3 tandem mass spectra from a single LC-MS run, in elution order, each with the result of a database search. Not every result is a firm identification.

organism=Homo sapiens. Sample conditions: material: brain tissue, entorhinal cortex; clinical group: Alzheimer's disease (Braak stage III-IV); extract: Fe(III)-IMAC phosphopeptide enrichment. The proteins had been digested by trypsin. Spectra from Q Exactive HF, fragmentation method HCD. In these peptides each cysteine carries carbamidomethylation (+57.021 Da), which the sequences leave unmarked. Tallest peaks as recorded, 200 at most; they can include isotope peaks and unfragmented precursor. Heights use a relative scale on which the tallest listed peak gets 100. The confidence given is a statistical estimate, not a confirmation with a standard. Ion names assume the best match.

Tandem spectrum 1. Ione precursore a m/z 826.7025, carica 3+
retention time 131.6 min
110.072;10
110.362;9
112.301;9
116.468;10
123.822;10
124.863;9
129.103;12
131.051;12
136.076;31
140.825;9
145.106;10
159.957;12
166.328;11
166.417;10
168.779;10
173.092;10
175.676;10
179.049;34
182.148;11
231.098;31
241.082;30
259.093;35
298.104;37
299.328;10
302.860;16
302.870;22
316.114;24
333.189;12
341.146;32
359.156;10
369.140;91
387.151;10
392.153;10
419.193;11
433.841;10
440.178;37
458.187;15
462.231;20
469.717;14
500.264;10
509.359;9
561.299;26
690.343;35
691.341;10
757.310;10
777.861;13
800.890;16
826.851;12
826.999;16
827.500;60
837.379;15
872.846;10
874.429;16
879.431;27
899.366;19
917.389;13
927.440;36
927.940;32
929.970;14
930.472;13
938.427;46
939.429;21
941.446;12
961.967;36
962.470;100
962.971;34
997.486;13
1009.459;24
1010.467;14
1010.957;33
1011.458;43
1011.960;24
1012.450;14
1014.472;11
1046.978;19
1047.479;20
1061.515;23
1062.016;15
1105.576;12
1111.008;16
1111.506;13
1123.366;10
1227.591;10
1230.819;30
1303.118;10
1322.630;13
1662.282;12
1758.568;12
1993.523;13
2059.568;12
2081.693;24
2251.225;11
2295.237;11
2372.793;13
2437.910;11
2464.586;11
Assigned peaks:
- 333.19: y3
- 462.23: y4
- 561.30: y5
- 690.34: y6
- 837.38: y7
- 419.19: y7++
- 938.43: y8
- 469.72: y8++
- 1009.46: y9
- 1322.63: y12
- 1010.96: y18++
- 259.09: b2
- 316.11: b3
- 387.15: b4
- 458.19: b5
- 874.43: y8-CH4SO
- 961.97: y18-H3PO4++
- 997.49: y19-H3PO4++
- 1061.52: y21-H3PO4++
- 241.08: b2-H2O
- 298.10: b3-H2O
- 369.14: b4-H2O
- 440.18: b5-H2O
- 231.10: a2
- 359.16: a4
- 173.09: internal AT
- 110.07: immonium H
- 691.34: y6 isotope
- 939.43: y8 isotope
- 1010.47: y9 isotope
- 1011.46: y18++ isotope
- 1011.96: y18++ 2nd isotope
- 1062.02: y21-H3PO4++ isotope
What it could be:
- EEGAAPS(ph)PTHVAELATM(ox)EVESAR (prob. 80%)
- EEGAAPSPT(ph)HVAELATM(ox)EVESAR (prob. 20%)
These differ only in where the modification sits.

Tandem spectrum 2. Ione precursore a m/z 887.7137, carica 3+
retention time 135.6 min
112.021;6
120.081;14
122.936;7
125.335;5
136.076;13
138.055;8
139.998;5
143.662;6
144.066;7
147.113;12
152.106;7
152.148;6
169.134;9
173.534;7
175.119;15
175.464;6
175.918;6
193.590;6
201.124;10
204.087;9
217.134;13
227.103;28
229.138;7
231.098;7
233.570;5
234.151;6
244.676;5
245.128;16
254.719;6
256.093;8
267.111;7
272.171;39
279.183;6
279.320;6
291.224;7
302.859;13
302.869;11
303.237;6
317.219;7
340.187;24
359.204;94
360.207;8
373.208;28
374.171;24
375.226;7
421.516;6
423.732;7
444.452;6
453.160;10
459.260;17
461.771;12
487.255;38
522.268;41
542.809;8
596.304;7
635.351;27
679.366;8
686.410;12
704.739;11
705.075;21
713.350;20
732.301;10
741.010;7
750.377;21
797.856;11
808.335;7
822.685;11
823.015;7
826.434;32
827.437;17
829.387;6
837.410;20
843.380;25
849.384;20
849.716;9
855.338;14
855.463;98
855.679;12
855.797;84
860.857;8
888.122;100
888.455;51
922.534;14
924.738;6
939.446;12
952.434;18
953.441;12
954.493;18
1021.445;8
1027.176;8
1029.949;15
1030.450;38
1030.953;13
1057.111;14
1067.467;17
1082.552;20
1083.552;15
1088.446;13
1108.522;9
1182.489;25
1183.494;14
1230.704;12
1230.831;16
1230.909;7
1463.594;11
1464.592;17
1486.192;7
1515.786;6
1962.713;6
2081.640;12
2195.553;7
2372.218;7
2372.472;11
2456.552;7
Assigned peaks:
- 175.12: y1
- 272.17: y2
- 359.20: y3
- 522.27: y4
- 635.35: y5
- 750.38: y6
- 837.41: y7
- 952.43: y8
- 1067.47: y9
- 1182.49: y10
- 245.13: b2
- 374.17: b3
- 487.26: b4
- 713.35: b6
- 826.43: b7
- 954.49: b8
- 1082.55: b9
- 217.13: a2
- 459.26: a4
- 340.19: internal PEL
- 596.30: internal PEIQQ
- 679.37: internal PELPEI
- 120.08: immonium F
- 136.08: immonium Y
- 360.21: y3 isotope
- 827.44: b7 isotope
- 953.44: y8 isotope
- 1083.55: b9 isotope
- 1183.49: y10 isotope
What it could be:
- FPELPEIQQTS(ph)EDDDSDLYSPR (prob. 75%)
- FPELPEIQQT(ph)SEDDDSDLYSPR (prob. 25%)
These differ only in where the modification sits.

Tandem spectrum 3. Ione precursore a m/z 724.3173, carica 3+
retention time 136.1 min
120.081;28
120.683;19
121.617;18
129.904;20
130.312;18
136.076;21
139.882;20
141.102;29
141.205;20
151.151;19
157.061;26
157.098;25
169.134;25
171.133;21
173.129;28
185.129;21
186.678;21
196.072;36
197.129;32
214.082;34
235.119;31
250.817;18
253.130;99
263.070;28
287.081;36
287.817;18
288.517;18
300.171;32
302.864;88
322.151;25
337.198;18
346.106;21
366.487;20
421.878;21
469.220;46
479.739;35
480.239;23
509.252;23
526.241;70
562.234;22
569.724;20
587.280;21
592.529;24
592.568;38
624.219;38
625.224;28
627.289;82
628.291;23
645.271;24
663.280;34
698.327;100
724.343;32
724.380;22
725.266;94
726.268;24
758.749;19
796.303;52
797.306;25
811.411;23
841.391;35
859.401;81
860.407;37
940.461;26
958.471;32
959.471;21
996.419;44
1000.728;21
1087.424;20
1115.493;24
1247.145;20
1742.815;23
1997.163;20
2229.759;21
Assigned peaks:
- 253.13: y2
- 624.22: y5
- 796.30: y7
- 996.42: y9
- 300.17: b2
- 562.23: b4
- 663.28: b5
- 859.40: b7
- 958.47: b8
- 235.12: y2-H2O
- 322.15: y3-H3PO4
- 469.22: y4-H3PO4
- 526.24: y5-H3PO4
- 627.29: y6-H3PO4
- 698.33: y7-H3PO4
- 811.41: y8-H3PO4
- 569.72: y10-H2O++
- 1115.49: y11-H3PO4
- 645.27: b5-H2O
- 841.39: b7-H2O
- 940.46: b8-H2O
- 157.10: internal VG
- 169.13: internal PV-CO
- 185.13: internal LA
- 197.13: internal PV
- 263.07: internal DM(ox)
- 120.08: immonium F
- 625.22: y5 isotope
- 628.29: y6-H3PO4 isotope
- 797.31: y7 isotope
- 860.41: b7 isotope
- 959.47: b8 isotope
What it could be:
- IWDM(ox)TPVVGCSLATGFS(ph)PH (prob. 99%)
Elemental formula: C93H140N23O31PS2; Error: +1.7 ppm; Cleavages seen: 9 of 18; Residues the ladder does not order: I1-W2, D3-M4, P6-V7, G9-C10, S11-L12, A13-T14, G15-S17, P18-H19